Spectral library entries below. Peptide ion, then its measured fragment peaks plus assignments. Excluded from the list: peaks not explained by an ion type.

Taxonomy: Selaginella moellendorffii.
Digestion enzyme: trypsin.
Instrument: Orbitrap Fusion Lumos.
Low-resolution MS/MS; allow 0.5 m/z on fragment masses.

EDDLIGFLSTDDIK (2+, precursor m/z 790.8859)
995.7 100 "y9"
996.7 31 "y9 isotope"
678.6 28 "y6"
1108.9 20 "y10"
938.7 17 "y8"
586.5 14 "b5"
903.7 11 "b8"
920.6 8 "y8-H2O"
591.5 7 "y5"
1109.8 7 "y10 isotope"
455.3 7 "b4-H2O"
568.5 6 "b5-H2O"
885.7 6 "b8-H2O"
990.8 6 "b9"
679.6 5 "y6 isotope"
625.5 5 "b6-H2O"
939.7 5 "y8 isotope"
558.5 5 "a5"
904.6 4 "b8 isotope"
643.5 3 "b6"
782.2 3 "precursor-H2O++"
342.3 3 "b3-H2O"
977.7 3 "y9-H2O"
360.2 3 "b3"
445.4 3 "a4"
886.7 2 "b8-H2O isotope"
1090.9 2 "y10-H2O"
Confidence: near certain, 99%

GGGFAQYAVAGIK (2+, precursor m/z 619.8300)
920.8 100 "y9"
849.7 89 "y8"
721.6 88 "y7"
558.5 40 "y6"
921.7 40 "y9 isotope"
722.6 35 "y7 isotope"
611.2 35 "precursor-H2O++"
851.6 32 "b9"
1092.8 32 "b12"
850.7 32 "y8 isotope"
388.4 32 "y4"
487.5 22 "y5"
922.7 22 "b10"
390.3 21 "b5"
563.1 19 "y11++"
291.2 19 "a4"
362.3 18 "a5"
518.4 18 "b6"
681.5 17 "b7"
501.4 16 "b6-NH3"
317.4 15 "y3"
1093.8 15 "b12 isotope"
752.5 14 "b8"
534.4 11 "y10++"
559.5 11 "y6 isotope"
852.6 10 "b9 isotope"
664.5 9 "b7-NH3"
923.7 8 "b10 isotope"
319.2 8 "b4"
833.6 8 "b9-H2O"
903.7 7 "y9-NH3"
735.4 7 "b8-NH3"
979.7 7 "b11"
832.7 7 "y8-NH3"
682.6 6 "b7 isotope"
500.4 6 "b6-H2O"
734.5 5 "b8-H2O"
663.5 5 "b7-H2O"
591.6 5 "y12++"
488.4 5 "y5 isotope"
753.6 5 "b8 isotope"
519.4 5 "b6 isotope"
389.4 4 "y4 isotope"
1074.8 4 "b12-H2O"
Confidence: near certain, 99%

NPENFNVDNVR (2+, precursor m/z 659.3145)
650.1 100 "precursor-H2O++"
602.4 56 "y5 or b5"
977.7 20 "y8"
716.6 18 "y6 or b6"
863.7 18 "y7"
486.5 13 "y4-NH3"
864.6 12 "y7 isotope"
503.4 10 "y4"
978.7 10 "y8 isotope"
Confidence: near certain, 99%

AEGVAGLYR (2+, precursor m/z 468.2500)
459.6 100 "precursor-H2O++"
579.5 85 "y5"
735.6 75 "y7"
508.4 41 "y4"
357.2 31 "b4"
736.6 28 "y7 isotope"
329.3 23 "a4"
428.3 22 "b5"
201.2 12 "b2"
509.4 11 "y4 isotope"
718.6 9 "y7-NH3"
451.4 8 "y3"
338.3 8 "y2"
429.3 7 "b5 isotope"
598.4 7 "b7"
258.2 5 "b3"
358.3 5 "b4 isotope"
719.6 5 "y7-NH3 isotope"
Confidence: very likely, 85%
Could also be: YVVDVDPK at M+1 [long shot, 10%]

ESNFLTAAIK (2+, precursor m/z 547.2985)
616.5 100 "y6"
538.6 87 "precursor-H2O++"
503.5 79 "y5"
460.3 68 "b4-H2O"
573.3 38 "b5-H2O"
929.7 36 "b9-H2O"
617.5 29 "y6 isotope"
504.4 24 "y5 isotope"
674.5 18 "b6-H2O"
763.7 17 "y7"
402.4 16 "y4"
877.7 10 "y8"
331.3 10 "b3 or y3"
675.6 8 "b6-H2O isotope"
764.8 6 "y7 isotope"
478.4 6 "b4"
591.5 5 "b5"
Confidence: near certain, 99%

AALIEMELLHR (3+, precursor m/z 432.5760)
577.7 100 "y9++"
521.1 31 "y8++"
385.5 15 "y9+++"
464.5 11 "y7++"
613.2 8 "y10++"
480.4 3 "b5-H2O"
143.1 2 "b2"
Confidence: very likely, 95%